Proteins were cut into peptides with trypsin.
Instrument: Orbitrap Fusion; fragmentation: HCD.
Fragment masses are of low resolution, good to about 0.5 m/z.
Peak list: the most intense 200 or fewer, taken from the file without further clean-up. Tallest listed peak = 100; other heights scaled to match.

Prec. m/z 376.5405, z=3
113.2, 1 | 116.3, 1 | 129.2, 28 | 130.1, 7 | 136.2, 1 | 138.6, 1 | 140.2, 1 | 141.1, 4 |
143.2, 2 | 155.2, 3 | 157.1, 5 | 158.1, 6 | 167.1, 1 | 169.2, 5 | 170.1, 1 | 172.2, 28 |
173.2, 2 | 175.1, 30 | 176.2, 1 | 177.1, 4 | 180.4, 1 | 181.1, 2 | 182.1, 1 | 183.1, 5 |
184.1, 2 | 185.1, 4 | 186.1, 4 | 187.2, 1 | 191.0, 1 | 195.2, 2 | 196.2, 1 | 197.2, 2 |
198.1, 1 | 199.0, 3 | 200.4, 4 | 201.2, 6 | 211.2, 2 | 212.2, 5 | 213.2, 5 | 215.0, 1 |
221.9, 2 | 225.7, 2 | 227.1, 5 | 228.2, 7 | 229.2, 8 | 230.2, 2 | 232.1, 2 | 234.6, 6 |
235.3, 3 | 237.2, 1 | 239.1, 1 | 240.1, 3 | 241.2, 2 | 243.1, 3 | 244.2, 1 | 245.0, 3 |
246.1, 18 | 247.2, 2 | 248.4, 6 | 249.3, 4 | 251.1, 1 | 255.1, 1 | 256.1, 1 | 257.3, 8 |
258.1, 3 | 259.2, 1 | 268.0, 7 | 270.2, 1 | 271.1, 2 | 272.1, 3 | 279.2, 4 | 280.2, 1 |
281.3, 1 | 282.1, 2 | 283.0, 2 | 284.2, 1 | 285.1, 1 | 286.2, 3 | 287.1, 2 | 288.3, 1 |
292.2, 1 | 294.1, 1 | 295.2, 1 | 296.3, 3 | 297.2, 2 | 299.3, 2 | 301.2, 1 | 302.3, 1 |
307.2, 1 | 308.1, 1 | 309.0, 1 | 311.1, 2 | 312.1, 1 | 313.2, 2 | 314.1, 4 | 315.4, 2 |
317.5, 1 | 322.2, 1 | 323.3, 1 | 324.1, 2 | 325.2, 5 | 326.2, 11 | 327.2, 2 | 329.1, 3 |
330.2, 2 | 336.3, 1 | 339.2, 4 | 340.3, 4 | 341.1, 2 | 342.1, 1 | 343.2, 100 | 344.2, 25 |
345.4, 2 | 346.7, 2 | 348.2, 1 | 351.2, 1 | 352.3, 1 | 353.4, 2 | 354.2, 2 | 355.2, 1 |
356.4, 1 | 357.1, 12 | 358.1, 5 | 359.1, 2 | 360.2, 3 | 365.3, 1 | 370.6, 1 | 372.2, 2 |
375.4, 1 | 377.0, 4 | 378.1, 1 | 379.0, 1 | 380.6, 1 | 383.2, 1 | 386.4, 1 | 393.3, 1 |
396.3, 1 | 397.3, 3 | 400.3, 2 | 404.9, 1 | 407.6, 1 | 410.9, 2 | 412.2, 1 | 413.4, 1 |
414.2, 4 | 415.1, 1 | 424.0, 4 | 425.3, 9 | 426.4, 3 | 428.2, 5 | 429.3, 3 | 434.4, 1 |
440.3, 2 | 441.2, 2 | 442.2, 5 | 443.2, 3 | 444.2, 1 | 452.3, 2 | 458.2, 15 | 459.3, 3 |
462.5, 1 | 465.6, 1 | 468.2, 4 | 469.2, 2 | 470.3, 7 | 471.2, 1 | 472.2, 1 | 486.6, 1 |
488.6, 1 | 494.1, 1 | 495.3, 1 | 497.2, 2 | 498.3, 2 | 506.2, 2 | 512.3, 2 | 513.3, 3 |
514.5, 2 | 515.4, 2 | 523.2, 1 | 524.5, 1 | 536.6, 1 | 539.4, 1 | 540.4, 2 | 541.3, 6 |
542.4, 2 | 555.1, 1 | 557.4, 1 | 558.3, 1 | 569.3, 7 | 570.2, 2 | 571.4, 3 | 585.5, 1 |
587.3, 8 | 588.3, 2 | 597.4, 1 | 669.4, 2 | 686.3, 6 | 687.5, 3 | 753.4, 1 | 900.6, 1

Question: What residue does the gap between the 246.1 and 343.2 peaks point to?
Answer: Gap: 97.1 | Match: proline (P) | Residue mass: 97.1

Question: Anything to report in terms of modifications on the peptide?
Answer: No modifications to list.

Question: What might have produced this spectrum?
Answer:
1. VKEALEDPAR: very strong

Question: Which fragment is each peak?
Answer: 172.2 y3++, 175.1 y1, 228.2 b2, 246.1 y2, 326.2 y3-NH3, 343.2 y3, 357.1 b3, 428.2 b4, 458.2 y4, 459.3 y4 iso1, 541.3 b5, 542.4 b5 iso1, 587.3 y5, 588.3 y5 iso1

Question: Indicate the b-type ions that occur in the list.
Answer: b2, b3, b4 and b5.

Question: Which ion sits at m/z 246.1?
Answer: The signal at m/z 246.1 is annotated y2: the last 2 residues (AR), charge 1+.